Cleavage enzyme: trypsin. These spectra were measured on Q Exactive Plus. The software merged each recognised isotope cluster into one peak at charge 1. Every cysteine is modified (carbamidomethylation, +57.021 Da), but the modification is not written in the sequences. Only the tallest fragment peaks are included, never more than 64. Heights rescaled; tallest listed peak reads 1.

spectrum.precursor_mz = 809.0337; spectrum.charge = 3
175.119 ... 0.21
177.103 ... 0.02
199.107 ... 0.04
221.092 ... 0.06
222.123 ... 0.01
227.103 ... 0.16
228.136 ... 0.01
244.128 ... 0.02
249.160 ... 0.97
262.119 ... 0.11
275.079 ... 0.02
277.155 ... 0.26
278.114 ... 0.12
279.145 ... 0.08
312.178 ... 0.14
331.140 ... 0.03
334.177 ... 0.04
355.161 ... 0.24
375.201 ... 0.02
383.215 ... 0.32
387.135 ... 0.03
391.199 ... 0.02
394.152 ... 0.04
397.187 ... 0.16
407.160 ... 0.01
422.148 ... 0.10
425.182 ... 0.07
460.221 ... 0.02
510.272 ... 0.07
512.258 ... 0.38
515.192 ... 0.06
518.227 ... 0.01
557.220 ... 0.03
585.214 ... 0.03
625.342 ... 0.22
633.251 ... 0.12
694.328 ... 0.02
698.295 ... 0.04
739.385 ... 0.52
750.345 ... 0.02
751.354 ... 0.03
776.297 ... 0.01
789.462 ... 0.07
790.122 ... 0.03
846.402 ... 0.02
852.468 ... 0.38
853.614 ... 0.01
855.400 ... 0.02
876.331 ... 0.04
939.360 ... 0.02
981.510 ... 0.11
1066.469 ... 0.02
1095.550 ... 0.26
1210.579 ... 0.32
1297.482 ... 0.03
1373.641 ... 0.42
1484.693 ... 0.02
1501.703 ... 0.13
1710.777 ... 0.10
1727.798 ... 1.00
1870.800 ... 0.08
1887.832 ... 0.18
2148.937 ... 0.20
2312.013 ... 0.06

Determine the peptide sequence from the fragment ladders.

The precursor ion at m/z 809.0337 carries charge 3+, so its neutral mass is 2424.079 Da.

y series | from C-terminus | start H2O + H+ (19.018):
y1 175.119: +156.101 = R
y2 312.178: +137.059 = H
y3 383.215: +71.037 = A
y4 512.258: +129.043 = E
y5 625.342: +113.084 = L/I
y6 739.385: +114.043 = N
y7 852.468: +113.083 = L/I
y8 981.510: +129.042 = E
y9 1095.550: +114.040 = N
y10 1210.579: +115.029 = D
y11 1373.641: +163.062 = Y
y12 1501.703: +128.062 = Q
y14 1727.798: +226.095 = a mass that would fit E + P
y15 1887.832: +160.034 = C(+57.02)
y ion 2148.937: +261.105 = a mass that would fit F + N
y ion 2312.013: +163.076 = Y
Delta mass, final y ion to intact peptide (MH+): 113.07 = L/I

b series (read from the N-terminus; start 1.007, a proton):
b2 277.155: +276.148 = a mass that would fit L/I + Y
b3 334.177: +57.022 = G
b4 391.199: +57.022 = G
b6 698.295: +307.096 = a mass that would fit C(+57.02) + F

Between the cleavages of b 391.199 and y 1887.832, by the precursor mass: 147.06 = F

Partial sequence: LYGGFC[226.095]QYDNELNLEAHR. Mass does not tell L from I, so L stands for either.

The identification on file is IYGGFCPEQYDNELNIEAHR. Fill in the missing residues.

226.095: PE, 226.095 by calculation
Whole peptide: calculated 2424.080 Da, measured 2424.079.

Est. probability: 0.99
Fragment annotation: y14 = 1727.798 | a2 = 249.160 | y6 = 739.385 | y11 = 1373.641 | y4 = 512.258 | y7 = 852.468 | y3 = 383.215 | y10 = 1210.579 | y9 = 1095.550 | b2 = 277.155 | int(PEQ) = 355.161 | y5 = 625.342 | y1 = 175.119 | y18 = 2148.937 | y15 = 1887.832 | int(PE) = 227.103 | y2 = 312.178 | y12 = 1501.703 | int(YGG) = 278.114 | int(PEQYD) = 633.251 | y8 = 981.510 | int(GGF) = 262.119 | int(GGFC) = 422.148 | y14-17 = 1710.777 | y15-17 = 1870.800 | int(YGGF) = 425.182 | int(CPEQ) = 515.192 | int(YG) = 221.092 | y19 = 2312.013 | b6 = 698.295 | b3 = 334.177 | int(PE-28) = 199.107 | y12^2 = 751.354 | int(CPE) = 387.135 | y14-18^2 = 855.400 | y18-17^2 = 1066.469 | b4 = 391.199 | int(PEQY) = 518.227 | int(LN) = 228.136